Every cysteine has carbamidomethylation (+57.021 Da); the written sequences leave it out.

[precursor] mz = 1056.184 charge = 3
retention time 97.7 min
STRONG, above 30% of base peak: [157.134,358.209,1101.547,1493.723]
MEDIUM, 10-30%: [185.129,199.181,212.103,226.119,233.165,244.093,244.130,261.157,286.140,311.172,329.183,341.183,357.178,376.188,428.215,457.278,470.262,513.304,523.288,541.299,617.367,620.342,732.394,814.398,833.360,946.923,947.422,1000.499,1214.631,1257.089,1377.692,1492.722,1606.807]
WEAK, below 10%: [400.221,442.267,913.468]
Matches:
#1 AIADGIIPPTINLHETEEECDLN[+0.9840]YVPNK | 0.40
#2 AIADGIIPPTIN[+0.9840]LHETEEECDLNYVPNK | 0.35
#3 AIADGIIPPTINLHETEEECDLNYVPNK with an M+1 precursor | 0.05
#4 something unlisted | 0.20
Observed mass: 3165.530 Da
Marked peaks for the leading candidate: 261.157 -> y2 | 358.209 -> y3 | 457.278 -> y4 | 620.342 -> y5 | 1257.089 -> y21 2+ | 185.129 -> b2 | 428.215 -> b5 | 541.299 -> b6 | 244.130 -> y2-NH3 | 341.183 -> y3-NH3 | 523.288 -> b6-H2O | 157.134 -> a2 | 400.221 -> a5 | 513.304 -> a6 | 244.093 -> internal ADG | 286.140 -> internal DGI | 311.172 -> internal VPN | 329.183 -> internal TIN | 357.178 -> internal IADG | 442.267 -> internal TINL

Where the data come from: The origin of the sample is Fusobacterium nucleatum subsp. nucleatum ATCC 23726. Sample details: strain: ATCC 23726; material: cells; genome: NZ_CP028109.1. The digesting enzyme was trypsin. Fragment spectra were generated by HCD and measured on Orbitrap Fusion.